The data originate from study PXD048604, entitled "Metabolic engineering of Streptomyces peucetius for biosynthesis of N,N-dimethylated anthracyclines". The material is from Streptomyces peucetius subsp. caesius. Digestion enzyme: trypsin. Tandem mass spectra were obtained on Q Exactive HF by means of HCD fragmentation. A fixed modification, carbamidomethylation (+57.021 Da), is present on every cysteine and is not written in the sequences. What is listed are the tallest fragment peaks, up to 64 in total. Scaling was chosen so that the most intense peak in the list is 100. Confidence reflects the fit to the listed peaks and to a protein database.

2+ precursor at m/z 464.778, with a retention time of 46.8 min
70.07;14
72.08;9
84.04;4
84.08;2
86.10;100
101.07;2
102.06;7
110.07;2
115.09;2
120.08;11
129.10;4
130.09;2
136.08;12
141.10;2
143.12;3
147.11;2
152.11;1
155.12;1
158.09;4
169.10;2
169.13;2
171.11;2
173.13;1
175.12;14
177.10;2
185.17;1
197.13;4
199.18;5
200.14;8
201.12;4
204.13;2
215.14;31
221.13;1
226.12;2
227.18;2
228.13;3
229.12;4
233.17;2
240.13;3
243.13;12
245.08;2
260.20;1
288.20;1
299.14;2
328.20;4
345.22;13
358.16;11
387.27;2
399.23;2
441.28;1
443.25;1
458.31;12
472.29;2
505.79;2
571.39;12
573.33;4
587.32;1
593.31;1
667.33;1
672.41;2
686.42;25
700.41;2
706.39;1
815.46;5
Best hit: LEDLIGLR
Probability correct: 0.99
Monoisotopic mass: 927.5389 Da
Protein's organism: Streptomyces peucetius
Observed mass: 927.541 Da
What each peak is:
70.07;14 unassigned
72.08;9 unassigned
84.04;4 imm E-H2O
84.08;2 unassigned
86.10;100 imm L/I
101.07;2 unassigned
102.06;7 imm E
110.07;2 unassigned
115.09;2 unassigned
120.08;11 unassigned
129.10;4 unassigned
130.09;2 unassigned
136.08;12 unassigned
141.10;2 unassigned
143.12;3 internal IG-CO
147.11;2 unassigned
152.11;1 unassigned
155.12;1 unassigned
158.09;4 y1-NH3
169.10;2 unassigned
169.13;2 unassigned
171.11;2 internal IG
173.13;1 unassigned
175.12;14 y1
177.10;2 unassigned
185.17;1 unassigned
197.13;4 unassigned
199.18;5 internal LI-CO
200.14;8 unassigned
201.12;4 internal DL-CO
204.13;2 unassigned
215.14;31 a2
221.13;1 unassigned
226.12;2 unassigned
227.18;2 internal LI
228.13;3 unassigned
229.12;4 internal DL
233.17;2 unassigned
240.13;3 unassigned
243.13;12 b2
245.08;2 internal ED
260.20;1 unassigned
288.20;1 y2
299.14;2 unassigned
328.20;4 y3-NH3
345.22;13 y3
358.16;11 b3
387.27;2 unassigned
399.23;2 y7-H2O++
441.28;1 y4-NH3
443.25;1 unassigned
458.31;12 y4
472.29;2 unassigned
505.79;2 unassigned
571.39;12 y5
573.33;4 unassigned
587.32;1 unassigned
593.31;1 unassigned
667.33;1 unassigned
672.41;2 unassigned
686.42;25 y6
700.41;2 unassigned
706.39;1 unassigned
815.46;5 y7